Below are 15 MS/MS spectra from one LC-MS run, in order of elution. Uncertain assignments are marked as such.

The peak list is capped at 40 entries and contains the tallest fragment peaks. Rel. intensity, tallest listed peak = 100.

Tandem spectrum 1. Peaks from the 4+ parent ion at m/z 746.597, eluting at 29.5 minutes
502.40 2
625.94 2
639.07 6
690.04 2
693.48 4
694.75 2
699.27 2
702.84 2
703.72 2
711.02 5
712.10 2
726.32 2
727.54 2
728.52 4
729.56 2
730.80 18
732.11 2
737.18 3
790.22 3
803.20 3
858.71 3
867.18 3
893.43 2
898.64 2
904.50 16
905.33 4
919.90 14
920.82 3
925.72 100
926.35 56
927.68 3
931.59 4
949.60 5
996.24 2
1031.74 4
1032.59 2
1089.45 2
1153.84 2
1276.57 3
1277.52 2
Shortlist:
  HAPGVSKEDAEEQTVKPGPEEAM[Oxidation]SEEGK with an M+1 precursor: 0.85
Measured neutral mass: 2982.359 Da (M+1 peak)
Assigned peaks:
502.40 2 unknown
625.94 2 unknown
639.07 6 unknown
690.04 2 b13++
693.48 4 unknown
694.75 2 unknown
699.27 2 unknown
702.84 2 y13++
703.72 2 unknown
711.02 5 unknown
712.10 2 unknown
726.32 2 unknown
727.54 2 unknown
728.52 4 unknown
729.56 2 unknown
730.80 18 unknown
732.11 2 unknown
737.18 3 unknown
790.22 3 unknown
803.20 3 y15++
858.71 3 unknown
867.18 3 y16++
893.43 2 unknown
898.64 2 unknown
904.50 16 b9-NH3
905.33 4 b9-NH3 13C
919.90 14 y26-NH3+++ or y26-H2O+++
920.82 3 unknown
925.72 100 y26+++
926.35 56 unknown
927.68 3 unknown
931.59 4 unknown
949.60 5 unknown
996.24 2 unknown
1031.74 4 y19++
1032.59 2 unknown
1089.45 2 unknown
1153.84 2 y21++
1276.57 3 y12
1277.52 2 y12 13C

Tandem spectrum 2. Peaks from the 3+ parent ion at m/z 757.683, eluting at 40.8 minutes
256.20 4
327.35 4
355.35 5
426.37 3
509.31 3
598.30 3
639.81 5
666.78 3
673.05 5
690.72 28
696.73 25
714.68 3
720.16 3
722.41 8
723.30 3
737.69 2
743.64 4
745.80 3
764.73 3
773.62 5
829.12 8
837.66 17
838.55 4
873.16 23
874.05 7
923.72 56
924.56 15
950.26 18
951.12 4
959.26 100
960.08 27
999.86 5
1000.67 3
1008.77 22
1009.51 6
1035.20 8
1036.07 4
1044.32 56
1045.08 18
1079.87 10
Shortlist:
  IAAVATAQQQYDSDTSC[Propionamide]HYK: 0.30
Measured neutral mass: 2270.027 Da
Assigned peaks:
256.20 4 b3
327.35 4 unknown
355.35 5 b4
426.37 3 b5
509.31 3 b6-H2O
598.30 3 b7
639.81 5 y16+++
666.78 3 unknown
673.05 5 unknown
690.72 28 unknown
696.73 25 y18+++
714.68 3 unknown
720.16 3 y19+++
722.41 8 unknown
723.30 3 unknown
737.69 2 unknown
743.64 4 unknown
745.80 3 unknown
764.73 3 unknown
773.62 5 unknown
829.12 8 unknown
837.66 17 y13++
838.55 4 unknown
873.16 23 y14++
874.05 7 unknown
923.72 56 y15++
924.56 15 unknown
950.26 18 y16-H2O++ or y16-NH3++
951.12 4 unknown
959.26 100 y16++
960.08 27 unknown
999.86 5 unknown
1000.67 3 unknown
1008.77 22 y17++
1009.51 6 unknown
1035.20 8 y18-H2O++
1036.07 4 unknown
1044.32 56 y18++
1045.08 18 unknown
1079.87 10 y19++

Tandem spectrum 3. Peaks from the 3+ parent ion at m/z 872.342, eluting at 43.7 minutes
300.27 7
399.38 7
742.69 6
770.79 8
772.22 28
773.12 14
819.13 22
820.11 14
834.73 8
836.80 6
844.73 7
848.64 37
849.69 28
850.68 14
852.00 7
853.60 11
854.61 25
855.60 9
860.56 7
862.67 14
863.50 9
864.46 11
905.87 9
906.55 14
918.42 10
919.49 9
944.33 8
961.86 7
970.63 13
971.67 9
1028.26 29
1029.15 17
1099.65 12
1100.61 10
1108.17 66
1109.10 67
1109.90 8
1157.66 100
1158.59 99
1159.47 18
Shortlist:
  LWVC[Carbamidomethyl]DEDPDC[Carbamidomethyl]ADASDEAN[Deamidated]C[Carbamidomethyl]DKK with an M+1 precursor: 0.60
  LWVC[Carbamidomethyl]DEDPDC[Carbamidomethyl]ADASDEANC[Carbamidomethyl]DKK with an M+2 precursor: 0.30
Either deamidation, or the instrument picked a heavier isotope.
Measured neutral mass: 2614.004 Da (M+1 peak)
Assigned peaks (best match):
300.27 7 b2
399.38 7 b3
742.69 6 y13++
770.79 8 unknown
772.22 28 unknown
773.12 14 unknown
819.13 22 unknown
820.11 14 unknown
834.73 8 unknown
836.80 6 unknown
844.73 7 unknown
848.64 37 y15++
849.69 28 unknown
850.68 14 unknown
852.00 7 unknown
853.60 11 unknown
854.61 25 unknown
855.60 9 unknown
860.56 7 unknown
862.67 14 unknown
863.50 9 unknown
864.46 11 unknown
905.87 9 unknown
906.55 14 y16++
918.42 10 b7
919.49 9 unknown
944.33 8 unknown
961.86 7 y17-H2O++
970.63 13 unknown
971.67 9 unknown
1028.26 29 y18++
1029.15 17 unknown
1099.65 12 unknown
1100.61 10 unknown
1108.17 66 y19++
1109.10 67 unknown
1109.90 8 unknown
1157.66 100 y20++
1158.59 99 unknown
1159.47 18 unknown

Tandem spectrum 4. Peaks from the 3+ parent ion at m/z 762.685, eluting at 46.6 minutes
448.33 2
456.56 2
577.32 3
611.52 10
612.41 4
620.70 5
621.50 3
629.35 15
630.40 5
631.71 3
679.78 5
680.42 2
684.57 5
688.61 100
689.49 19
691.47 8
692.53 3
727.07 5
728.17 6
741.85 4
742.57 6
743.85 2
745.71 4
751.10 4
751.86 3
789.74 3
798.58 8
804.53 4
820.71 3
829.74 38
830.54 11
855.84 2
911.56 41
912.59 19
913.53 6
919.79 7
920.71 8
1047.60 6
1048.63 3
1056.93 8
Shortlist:
  SGFHTVPGQPGC[Propionamide]QDINEC[Carbamidomethyl]LR: 0.70
Measured neutral mass: 2285.033 Da
Assigned peaks:
448.33 2 y3
456.56 2 unknown
577.32 3 y4
611.52 10 y9++ or b12-H2O++
612.41 4 unknown
620.70 5 unknown
621.50 3 unknown
629.35 15 b6
630.40 5 b6 13C
631.71 3 unknown
679.78 5 unknown
680.42 2 unknown
684.57 5 b13++
688.61 100 y11++
689.49 19 unknown
691.47 8 y5
692.53 3 y5 13C
727.07 5 unknown
728.17 6 unknown
741.85 4 b14++
742.57 6 unknown
743.85 2 unknown
745.71 4 unknown
751.10 4 unknown
751.86 3 unknown
789.74 3 unknown
798.58 8 b15++
804.53 4 y6
820.71 3 unknown
829.74 38 y14++
830.54 11 unknown
855.84 2 unknown
911.56 41 b9
912.59 19 b9 13C
913.53 6 unknown
919.79 7 unknown
920.71 8 unknown
1047.60 6 unknown
1048.63 3 unknown
1056.93 8 b19++

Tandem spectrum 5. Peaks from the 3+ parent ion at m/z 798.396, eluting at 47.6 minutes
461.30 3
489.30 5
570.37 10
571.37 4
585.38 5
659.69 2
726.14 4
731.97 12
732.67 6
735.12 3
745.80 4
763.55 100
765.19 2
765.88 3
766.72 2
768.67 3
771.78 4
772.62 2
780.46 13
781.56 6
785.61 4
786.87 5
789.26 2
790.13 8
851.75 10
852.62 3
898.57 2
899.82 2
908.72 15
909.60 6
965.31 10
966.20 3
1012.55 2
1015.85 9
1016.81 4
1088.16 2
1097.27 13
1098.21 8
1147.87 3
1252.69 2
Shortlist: not identified
Measured neutral mass: 2392.166 Da

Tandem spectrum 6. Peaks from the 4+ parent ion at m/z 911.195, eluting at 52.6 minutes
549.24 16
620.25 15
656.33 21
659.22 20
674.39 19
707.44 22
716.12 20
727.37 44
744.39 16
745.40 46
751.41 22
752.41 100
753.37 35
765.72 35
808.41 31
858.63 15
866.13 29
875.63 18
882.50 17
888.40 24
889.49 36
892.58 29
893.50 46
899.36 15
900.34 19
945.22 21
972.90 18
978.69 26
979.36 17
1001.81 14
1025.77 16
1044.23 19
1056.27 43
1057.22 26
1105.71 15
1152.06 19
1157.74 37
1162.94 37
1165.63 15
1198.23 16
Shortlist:
  VAGPLAAHTVQAEANVNSITTEEKDDAVTSAGSEEK with an M+2 precursor: 0.50
  VAGPLAAHTVQAEAN[Deamidated]VNSITTEEKDDAVTSAGSEEK with an M+1 precursor: 0.20
  VAGPLAAHTVQAEANVN[Deamidated]SITTEEKDDAVTSAGSEEK with an M+1 precursor: 0.10
  VAGPLAAHTVQ[Deamidated]AEANVNSITTEEKDDAVTSAGSEEK with an M+1 precursor: 0.05
Either deamidation, or the instrument picked a heavier isotope.
Measured neutral mass: 3640.751 Da (M+2 peak)
Assigned peaks (best match):
549.24 16 y5
620.25 15 y6
656.33 21 unknown
659.22 20 b14++
674.39 19 unknown
707.44 22 y7
716.12 20 b15++
727.37 44 unknown
744.39 16 unknown
745.40 46 unknown
751.41 22 unknown
752.41 100 unknown
753.37 35 unknown
765.72 35 b16++
808.41 31 y8
858.63 15 unknown
866.13 29 b18++ or y25+++
875.63 18 unknown
882.50 17 unknown
888.40 24 b26+++
889.49 36 unknown
892.58 29 unknown
893.50 46 unknown
899.36 15 unknown
900.34 19 unknown
945.22 21 b28+++
972.90 18 unknown
978.69 26 y10
979.36 17 unknown
1001.81 14 unknown
1025.77 16 unknown
1044.23 19 unknown
1056.27 43 y20++
1057.22 26 unknown
1105.71 15 y21++
1152.06 19 unknown
1157.74 37 unknown
1162.94 37 y22++
1165.63 15 b35+++
1198.23 16 y23++

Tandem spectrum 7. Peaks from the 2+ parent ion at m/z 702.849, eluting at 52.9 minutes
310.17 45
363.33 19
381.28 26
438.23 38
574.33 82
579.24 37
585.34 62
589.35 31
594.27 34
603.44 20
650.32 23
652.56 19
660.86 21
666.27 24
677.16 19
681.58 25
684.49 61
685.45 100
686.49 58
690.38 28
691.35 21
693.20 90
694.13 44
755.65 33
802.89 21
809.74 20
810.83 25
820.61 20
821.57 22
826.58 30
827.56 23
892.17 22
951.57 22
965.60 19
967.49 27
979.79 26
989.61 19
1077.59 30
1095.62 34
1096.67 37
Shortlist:
  LSSQYAAVFGAPGH: 0.99
Measured neutral mass: 1403.683 Da
Assigned peaks:
310.17 45 y3
363.33 19 y4-H2O
381.28 26 y4
438.23 38 y5
574.33 82 unknown
579.24 37 b5
585.34 62 y6
589.35 31 unknown
594.27 34 unknown
603.44 20 unknown
650.32 23 b6
652.56 19 unknown
660.86 21 unknown
666.27 24 unknown
677.16 19 unknown
681.58 25 unknown
684.49 61 y7
685.45 100 unknown
686.49 58 unknown
690.38 28 unknown
691.35 21 unknown
693.20 90 unknown
694.13 44 unknown
755.65 33 y8
802.89 21 unknown
809.74 20 unknown
810.83 25 unknown
820.61 20 b8
821.57 22 unknown
826.58 30 y9
827.56 23 unknown
892.17 22 unknown
951.57 22 unknown
965.60 19 unknown
967.49 27 b9
979.79 26 unknown
989.61 19 y10
1077.59 30 b11-H2O
1095.62 34 b11
1096.67 37 unknown

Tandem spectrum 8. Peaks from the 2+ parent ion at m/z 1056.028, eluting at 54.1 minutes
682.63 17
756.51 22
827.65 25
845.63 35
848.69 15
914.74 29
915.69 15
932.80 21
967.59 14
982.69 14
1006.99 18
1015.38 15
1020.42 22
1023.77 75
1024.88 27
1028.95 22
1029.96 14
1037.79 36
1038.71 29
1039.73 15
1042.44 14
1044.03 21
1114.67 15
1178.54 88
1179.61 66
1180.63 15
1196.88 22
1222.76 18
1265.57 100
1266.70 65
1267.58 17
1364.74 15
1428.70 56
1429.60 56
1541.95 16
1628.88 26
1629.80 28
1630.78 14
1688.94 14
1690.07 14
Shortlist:
  LPTAVSLYSPTDEQSVM[Oxidation]QK with an M+1 precursor: 0.90
Measured neutral mass: 2110.041 Da (M+1 peak)
Assigned peaks:
682.63 17 b7
756.51 22 unknown
827.65 25 b8-H2O
845.63 35 b8
848.69 15 unknown
914.74 29 b9-H2O
915.69 15 b9-H2O 13C
932.80 21 b9
967.59 14 unknown
982.69 14 unknown
1006.99 18 unknown
1015.38 15 unknown
1020.42 22 unknown
1023.77 75 unknown
1024.88 27 unknown
1028.95 22 unknown
1029.96 14 unknown
1037.79 36 unknown
1038.71 29 unknown
1039.73 15 unknown
1042.44 14 unknown
1044.03 21 unknown
1114.67 15 unknown
1178.54 88 y10
1179.61 66 y10 13C
1180.63 15 unknown
1196.88 22 unknown
1222.76 18 unknown
1265.57 100 y11
1266.70 65 y11 13C
1267.58 17 unknown
1364.74 15 unknown
1428.70 56 y12
1429.60 56 y12 13C
1541.95 16 y13
1628.88 26 y14
1629.80 28 y14 13C
1630.78 14 unknown
1688.94 14 b16
1690.07 14 b16 13C

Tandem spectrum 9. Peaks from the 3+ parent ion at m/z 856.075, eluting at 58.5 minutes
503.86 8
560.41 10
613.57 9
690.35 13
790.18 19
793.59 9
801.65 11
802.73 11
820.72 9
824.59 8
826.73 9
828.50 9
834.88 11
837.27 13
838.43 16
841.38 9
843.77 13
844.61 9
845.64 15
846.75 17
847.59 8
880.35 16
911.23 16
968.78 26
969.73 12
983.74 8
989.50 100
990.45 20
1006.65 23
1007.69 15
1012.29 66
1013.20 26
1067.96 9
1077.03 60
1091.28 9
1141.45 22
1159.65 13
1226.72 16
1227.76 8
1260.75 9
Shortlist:
  IGNEESDLEEAC[Carbamidomethyl]VLPHSPIN[Deamidated]VDK: 0.75
  IGNEESDLEEAC[Carbamidomethyl]VLPHSPINVDK with an M+1 precursor: 0.10
Either deamidation, or the instrument picked a heavier isotope.
Measured neutral mass: 2565.203 Da
Assigned peaks (best match):
503.86 8 unknown
560.41 10 unknown
613.57 9 unknown
690.35 13 y12++
790.18 19 unknown
793.59 9 unknown
801.65 11 unknown
802.73 11 unknown
820.72 9 unknown
824.59 8 unknown
826.73 9 unknown
828.50 9 unknown
834.88 11 unknown
837.27 13 unknown
838.43 16 unknown
841.38 9 b8-NH3
843.77 13 unknown
844.61 9 unknown
845.64 15 unknown
846.75 17 unknown
847.59 8 unknown
880.35 16 unknown
911.23 16 unknown
968.78 26 unknown
969.73 12 unknown
983.74 8 unknown
989.50 100 b18++
990.45 20 unknown
1006.65 23 unknown
1007.69 15 unknown
1012.29 66 y18++
1013.20 26 unknown
1067.96 9 unknown
1077.03 60 y19++
1091.28 9 unknown
1141.45 22 y20++
1159.65 13 unknown
1226.72 16 unknown
1227.76 8 unknown
1260.75 9 unknown

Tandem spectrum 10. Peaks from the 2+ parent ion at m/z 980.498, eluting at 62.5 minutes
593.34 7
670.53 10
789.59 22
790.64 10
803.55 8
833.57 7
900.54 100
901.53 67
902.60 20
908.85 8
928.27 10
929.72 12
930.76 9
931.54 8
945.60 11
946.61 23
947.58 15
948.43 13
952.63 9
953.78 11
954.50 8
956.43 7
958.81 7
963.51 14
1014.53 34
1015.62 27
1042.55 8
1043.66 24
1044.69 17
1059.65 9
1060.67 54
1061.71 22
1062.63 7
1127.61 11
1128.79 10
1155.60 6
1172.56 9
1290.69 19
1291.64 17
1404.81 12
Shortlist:
  ITN[Deamidated]QVIYLNPPIEEC[Carbamidomethyl]R: 0.55
  ITNQ[Deamidated]VIYLNPPIEEC[Carbamidomethyl]R: 0.25
Localization is not certain.
Measured neutral mass: 1958.981 Da
Assigned peaks (best match):
593.34 7 y4
670.53 10 b6
789.59 22 unknown
790.64 10 unknown
803.55 8 y6
833.57 7 b7
900.54 100 y7
901.53 67 y7 13C
902.60 20 unknown
908.85 8 unknown
928.27 10 unknown
929.72 12 unknown
930.76 9 unknown
931.54 8 unknown
945.60 11 unknown
946.61 23 b8
947.58 15 b8 13C
948.43 13 unknown
952.63 9 unknown
953.78 11 unknown
954.50 8 unknown
956.43 7 unknown
958.81 7 unknown
963.51 14 unknown
1014.53 34 y8
1015.62 27 y8 13C
1042.55 8 b9-H2O
1043.66 24 b9-NH3
1044.69 17 b9-NH3 13C
1059.65 9 unknown
1060.67 54 b9
1061.71 22 b9 13C
1062.63 7 unknown
1127.61 11 y9
1128.79 10 unknown
1155.60 6 unknown
1172.56 9 unknown
1290.69 19 y10
1291.64 17 y10 13C
1404.81 12 unknown

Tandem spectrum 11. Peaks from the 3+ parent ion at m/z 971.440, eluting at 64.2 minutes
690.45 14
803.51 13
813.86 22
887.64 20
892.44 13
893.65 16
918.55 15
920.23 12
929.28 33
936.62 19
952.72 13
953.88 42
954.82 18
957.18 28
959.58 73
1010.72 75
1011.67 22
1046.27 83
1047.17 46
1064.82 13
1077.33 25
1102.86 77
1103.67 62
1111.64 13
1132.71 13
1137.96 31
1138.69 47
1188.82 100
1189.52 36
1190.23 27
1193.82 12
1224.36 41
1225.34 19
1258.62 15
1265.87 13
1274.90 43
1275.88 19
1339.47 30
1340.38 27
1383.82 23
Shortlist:
  FSETATAIAYEQHGFFEQAQESYEK with an M+1 precursor: 0.80
  FSETATAIAYEQ[Deamidated]HGFFEQAQESYEK: 0.15
Either deamidation, or the instrument picked a heavier isotope.
Measured neutral mass: 2911.298 Da (M+1 peak)
Assigned peaks (best match):
690.45 14 b7-H2O
803.51 13 b8-H2O
813.86 22 unknown
887.64 20 unknown
892.44 13 b9
893.65 16 unknown
918.55 15 unknown
920.23 12 unknown
929.28 33 y15++
936.62 19 unknown
952.72 13 unknown
953.88 42 unknown
954.82 18 unknown
957.18 28 unknown
959.58 73 unknown
1010.72 75 y16++
1011.67 22 unknown
1046.27 83 y17++
1047.17 46 unknown
1064.82 13 b19++
1077.33 25 unknown
1102.86 77 y18++
1103.67 62 unknown
1111.64 13 y9
1132.71 13 unknown
1137.96 31 y19++
1138.69 47 unknown
1188.82 100 y20++
1189.52 36 unknown
1190.23 27 unknown
1193.82 12 b21++
1224.36 41 y21++
1225.34 19 unknown
1258.62 15 y10
1265.87 13 unknown
1274.90 43 y22++
1275.88 19 unknown
1339.47 30 y23++
1340.38 27 unknown
1383.82 23 unknown

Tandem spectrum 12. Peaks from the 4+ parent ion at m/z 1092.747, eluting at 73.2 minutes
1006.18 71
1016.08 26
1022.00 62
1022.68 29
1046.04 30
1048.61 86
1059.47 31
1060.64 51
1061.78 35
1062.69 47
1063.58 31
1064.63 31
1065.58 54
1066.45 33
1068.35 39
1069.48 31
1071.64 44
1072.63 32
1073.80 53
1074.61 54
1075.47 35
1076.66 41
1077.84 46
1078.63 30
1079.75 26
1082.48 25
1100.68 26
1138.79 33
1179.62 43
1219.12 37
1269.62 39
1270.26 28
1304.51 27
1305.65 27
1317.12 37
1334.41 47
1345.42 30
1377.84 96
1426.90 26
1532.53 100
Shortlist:
  TC[Carbamidomethyl]ASPDSIQTGDAPIVSETC[Carbamidomethyl]EVYVWGSNSSHQLVEGTQEK with an M+1 precursor: 0.85
Measured neutral mass: 4366.959 Da (M+1 peak)
Assigned peaks:
1006.18 71 unknown
1016.08 26 unknown
1022.00 62 unknown
1022.68 29 unknown
1046.04 30 b20++
1048.61 86 unknown
1059.47 31 unknown
1060.64 51 unknown
1061.78 35 unknown
1062.69 47 unknown
1063.58 31 unknown
1064.63 31 unknown
1065.58 54 unknown
1066.45 33 unknown
1068.35 39 unknown
1069.48 31 unknown
1071.64 44 unknown
1072.63 32 unknown
1073.80 53 unknown
1074.61 54 unknown
1075.47 35 unknown
1076.66 41 unknown
1077.84 46 unknown
1078.63 30 unknown
1079.75 26 unknown
1082.48 25 unknown
1100.68 26 unknown
1138.79 33 unknown
1179.62 43 unknown
1219.12 37 y21++
1269.62 39 y22++
1270.26 28 unknown
1304.51 27 b13
1305.65 27 b13 13C
1317.12 37 unknown
1334.41 47 y23++
1345.42 30 unknown
1377.84 96 y24++
1426.90 26 unknown
1532.53 100 y27++

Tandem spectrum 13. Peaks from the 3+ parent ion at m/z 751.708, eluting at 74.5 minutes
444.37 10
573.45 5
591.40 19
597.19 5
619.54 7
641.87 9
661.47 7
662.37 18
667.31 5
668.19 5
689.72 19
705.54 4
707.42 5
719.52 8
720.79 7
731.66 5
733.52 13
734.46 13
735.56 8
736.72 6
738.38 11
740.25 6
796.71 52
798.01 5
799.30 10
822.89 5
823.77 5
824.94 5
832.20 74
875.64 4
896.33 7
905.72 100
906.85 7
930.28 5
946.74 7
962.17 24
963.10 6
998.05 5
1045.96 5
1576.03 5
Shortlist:
  GDSALFAVNGFN[Deamidated]ILVDGGSDRK: 0.50
  GDSALFAVN[Deamidated]GFNILVDGGSDRK: 0.35
Localization is not certain.
Measured neutral mass: 2252.102 Da
Assigned peaks (best match):
444.37 10 b5
573.45 5 b6-H2O
591.40 19 b6
597.19 5 unknown
619.54 7 y6
641.87 9 y18+++
661.47 7 y12++
662.37 18 b7
667.31 5 unknown
668.19 5 unknown
689.72 19 y13++
705.54 4 unknown
707.42 5 unknown
719.52 8 unknown
720.79 7 unknown
731.66 5 unknown
733.52 13 a8
734.46 13 y7
735.56 8 unknown
736.72 6 unknown
738.38 11 unknown
740.25 6 unknown
796.71 52 y15++
798.01 5 unknown
799.30 10 unknown
822.89 5 unknown
823.77 5 unknown
824.94 5 unknown
832.20 74 y16++
875.64 4 b9
896.33 7 unknown
905.72 100 y17++
906.85 7 unknown
930.28 5 unknown
946.74 7 y9
962.17 24 y18++
963.10 6 unknown
998.05 5 unknown
1045.96 5 unknown
1576.03 5 unknown

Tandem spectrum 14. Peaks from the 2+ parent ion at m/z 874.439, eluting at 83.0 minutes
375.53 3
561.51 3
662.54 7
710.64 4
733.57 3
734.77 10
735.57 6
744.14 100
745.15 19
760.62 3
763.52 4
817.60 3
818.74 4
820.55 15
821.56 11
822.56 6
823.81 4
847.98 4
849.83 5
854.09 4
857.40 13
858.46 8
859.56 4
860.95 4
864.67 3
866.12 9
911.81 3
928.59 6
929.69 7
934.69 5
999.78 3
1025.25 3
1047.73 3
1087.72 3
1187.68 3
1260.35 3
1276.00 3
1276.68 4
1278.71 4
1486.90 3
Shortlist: none found
Measured neutral mass: 1746.863 Da

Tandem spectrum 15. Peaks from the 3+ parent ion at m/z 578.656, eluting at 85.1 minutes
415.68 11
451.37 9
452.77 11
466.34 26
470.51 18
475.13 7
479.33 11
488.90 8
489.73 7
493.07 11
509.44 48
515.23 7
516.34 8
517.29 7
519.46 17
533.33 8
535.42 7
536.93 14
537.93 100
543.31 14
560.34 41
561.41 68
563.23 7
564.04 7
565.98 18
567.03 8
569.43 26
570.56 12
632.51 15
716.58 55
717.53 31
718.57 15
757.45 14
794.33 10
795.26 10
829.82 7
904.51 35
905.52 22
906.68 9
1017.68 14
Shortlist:
  DPVGGTTEFLFVPLIK with an M+1 precursor: 0.90
Measured neutral mass: 1732.946 Da (M+1 peak)
Assigned peaks:
415.68 11 y7++
451.37 9 unknown
452.77 11 b9++
466.34 26 unknown
470.51 18 y4
475.13 7 unknown
479.33 11 unknown
488.90 8 y8++
489.73 7 unknown
493.07 11 unknown
509.44 48 b10++
515.23 7 unknown
516.34 8 unknown
517.29 7 unknown
519.46 17 unknown
533.33 8 unknown
535.42 7 unknown
536.93 14 unknown
537.93 100 unknown
543.31 14 unknown
560.34 41 unknown
561.41 68 unknown
563.23 7 unknown
564.04 7 unknown
565.98 18 unknown
567.03 8 unknown
569.43 26 y5
570.56 12 y5 13C
632.51 15 b12++
716.58 55 y6
717.53 31 y6 13C
718.57 15 unknown
757.45 14 b8
794.33 10 b15++
795.26 10 unknown
829.82 7 y7
904.51 35 b9
905.52 22 b9 13C
906.68 9 unknown
1017.68 14 b10

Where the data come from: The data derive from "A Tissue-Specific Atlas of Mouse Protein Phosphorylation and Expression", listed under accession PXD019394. The analysed material came from Mus musculus. For digestion, trypsin was used. Precursors were fragmented using CID; instrument: LTQ Orbitrap. Fragment m/z values are accurate only to about 0.5.